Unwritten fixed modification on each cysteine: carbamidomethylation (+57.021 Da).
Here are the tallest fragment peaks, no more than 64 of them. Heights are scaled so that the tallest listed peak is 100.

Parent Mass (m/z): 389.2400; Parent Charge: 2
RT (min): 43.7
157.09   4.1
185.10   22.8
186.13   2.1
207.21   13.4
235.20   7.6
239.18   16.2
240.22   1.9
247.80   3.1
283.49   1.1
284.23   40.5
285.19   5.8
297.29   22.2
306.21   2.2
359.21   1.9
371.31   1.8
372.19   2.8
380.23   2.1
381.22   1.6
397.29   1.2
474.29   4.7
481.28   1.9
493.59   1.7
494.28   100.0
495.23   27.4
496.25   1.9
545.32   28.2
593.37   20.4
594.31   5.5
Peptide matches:
1) LAVPGALH: 0.90
Calculated monoisotopic mass: 776.4545 Da; Mass error: +14.1 ppm; Bond coverage: 2 of 7; Observed mass: 776.465 Da; Order not shown by the fragments: L1-A2, P4-H8
Fragment matches:
y5	494.28
b3	284.23
y5 isotope	495.23
b2	185.10
y6++	297.29
y6	593.37
y6 isotope	594.31
a2	157.09
y5++	247.80

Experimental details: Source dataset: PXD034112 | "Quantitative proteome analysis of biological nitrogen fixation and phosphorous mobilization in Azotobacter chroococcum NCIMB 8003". Cells washed in phosphate buffer, sonicated, proteins precipitated with 2D Clean-Up kit, resuspended in urea buffer; label-free LC-MS/MS on Orbitrap Fusion. Proteins were cut into peptides with trypsin. The instrument was Orbitrap Fusion, and the fragmentation method was CID. Expect fragment mass errors of up to 0.5 m/z.